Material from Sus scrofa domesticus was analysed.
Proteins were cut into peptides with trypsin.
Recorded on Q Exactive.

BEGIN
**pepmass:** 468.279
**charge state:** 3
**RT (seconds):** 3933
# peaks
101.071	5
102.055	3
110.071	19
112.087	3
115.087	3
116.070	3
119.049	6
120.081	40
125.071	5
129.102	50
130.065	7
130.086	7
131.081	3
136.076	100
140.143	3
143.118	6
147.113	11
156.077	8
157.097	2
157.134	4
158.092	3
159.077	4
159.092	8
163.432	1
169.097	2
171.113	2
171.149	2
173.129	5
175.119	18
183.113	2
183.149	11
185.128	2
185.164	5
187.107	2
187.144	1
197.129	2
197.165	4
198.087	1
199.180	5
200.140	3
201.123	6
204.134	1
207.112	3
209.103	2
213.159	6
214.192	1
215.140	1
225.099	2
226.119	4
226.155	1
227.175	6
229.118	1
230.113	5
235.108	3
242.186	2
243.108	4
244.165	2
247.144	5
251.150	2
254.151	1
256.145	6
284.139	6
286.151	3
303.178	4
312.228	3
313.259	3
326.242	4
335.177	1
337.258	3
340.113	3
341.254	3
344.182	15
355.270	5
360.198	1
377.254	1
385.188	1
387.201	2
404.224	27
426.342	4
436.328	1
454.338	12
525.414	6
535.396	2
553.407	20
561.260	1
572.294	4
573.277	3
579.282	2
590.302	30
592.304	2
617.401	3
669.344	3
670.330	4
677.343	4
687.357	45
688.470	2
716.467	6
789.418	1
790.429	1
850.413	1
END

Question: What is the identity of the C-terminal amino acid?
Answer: Arginine, i.e. R.

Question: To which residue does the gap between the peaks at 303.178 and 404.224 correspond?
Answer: Measured gap 101.046 versus residue mass 101.048: a match to threonine (T).

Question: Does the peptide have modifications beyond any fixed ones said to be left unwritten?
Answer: Negative.

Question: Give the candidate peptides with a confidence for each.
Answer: KLLVVYPWTQR - 99%

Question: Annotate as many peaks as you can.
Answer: imm(Q) 101.071, imm(R-NH3) 112.087, imm(Y) 136.076, y1-NH3+ 158.092, imm(W) 159.092, y1+ 175.119, int. LV-CO 185.164, int. LL-CO 199.180, int. LV 213.159, a2+ 214.192, int. LL 227.175, int. TQ 230.113, b2+ 242.186, int. PW-CO 256.145, int. PW 284.139, y2-NH3+ 286.151, y2+ 303.178, int. LVV 312.228, int. LLV 326.242, y5-H2O++ 335.177, b3-H2O+ 337.258, y5++ 344.182, b3+ 355.270, int. PWT 385.188, y3-NH3+ 387.201, y3+ 404.224, a4+ 426.342, b4-H2O+ 436.328, b4+ 454.338, a5+ 525.414, b5-H2O+ 535.396, b5+ 553.407, y4-H2O+ 572.294, y4-NH3+ 573.277, y4+ 590.302, y5-H2O+ 669.344, y5-NH3+ 670.330, y5+ 687.357, a6+ 688.470, b6+ 716.467, y6+ 850.413

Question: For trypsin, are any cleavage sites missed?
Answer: Yes; the enzyme missed 1, after K1.

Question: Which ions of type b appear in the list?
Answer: b2, b3, b4, b5 and b6.